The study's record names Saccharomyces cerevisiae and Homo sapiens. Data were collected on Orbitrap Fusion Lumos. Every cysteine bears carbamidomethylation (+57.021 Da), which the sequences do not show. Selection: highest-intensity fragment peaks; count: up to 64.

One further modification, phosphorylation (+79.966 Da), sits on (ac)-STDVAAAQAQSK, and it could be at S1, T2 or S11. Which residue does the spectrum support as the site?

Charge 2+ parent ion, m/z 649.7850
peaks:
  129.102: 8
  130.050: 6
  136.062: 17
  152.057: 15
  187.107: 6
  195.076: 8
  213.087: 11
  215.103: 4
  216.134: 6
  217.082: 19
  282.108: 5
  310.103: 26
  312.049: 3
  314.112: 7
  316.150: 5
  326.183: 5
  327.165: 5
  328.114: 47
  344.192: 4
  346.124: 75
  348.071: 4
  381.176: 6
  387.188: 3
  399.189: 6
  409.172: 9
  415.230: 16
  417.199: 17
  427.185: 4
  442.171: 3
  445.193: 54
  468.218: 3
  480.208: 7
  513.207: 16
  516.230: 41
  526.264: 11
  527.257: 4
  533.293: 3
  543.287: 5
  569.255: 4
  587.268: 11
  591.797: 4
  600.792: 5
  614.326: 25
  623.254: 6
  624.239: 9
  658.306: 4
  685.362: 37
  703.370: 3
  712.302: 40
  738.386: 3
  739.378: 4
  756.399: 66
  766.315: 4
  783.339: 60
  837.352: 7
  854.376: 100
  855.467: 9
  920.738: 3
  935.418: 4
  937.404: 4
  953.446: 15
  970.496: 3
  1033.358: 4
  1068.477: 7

The residue carrying it is S11: (ac)-STDVAAAQAQS(ph)K. On the basis of b3 at 346.124, y7 at 783.339 and y8 at 854.376, the site that fits is S11, not T2. Ion(s) b3 at 346.124, y7 at 783.339 and y8 at 854.376: match for S11, no match for S1.

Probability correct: 99%
Fragment ions: 314.11 y2, 442.17 y3, 513.21 y4, 712.30 y6, 783.34 y7, 854.38 y8, 953.45 y9, 1068.48 y10, 130.05 b1, 346.12 b3, 445.19 b4, 516.23 b5, 587.27 b6, 658.31 b7, 129.10 y1-H2O, 216.13 y2-H3PO4, 344.19 y3-H3PO4, 415.23 y4-H3PO4, 543.29 y5-H3PO4, 623.25 y5-H2O, 624.24 y5-NH3, 614.33 y6-H3PO4, 685.36 y7-H3PO4, 766.32 y7-NH3, 756.40 y8-H3PO4, 837.35 y8-NH3, 855.47 y9-H3PO4, 468.22 y9-H2O 2+, 970.50 y10-H3PO4, 213.09 b2-H2O, 328.11 b3-H2O, 427.19 b4-H2O, 569.26 b6-H2O, 417.20 a4, 600.79 parent-H3PO4 2+, 187.11 int DV-CO, 215.10 int DV, 217.08 int TD, 316.15 int TDV, 387.19 int TDVA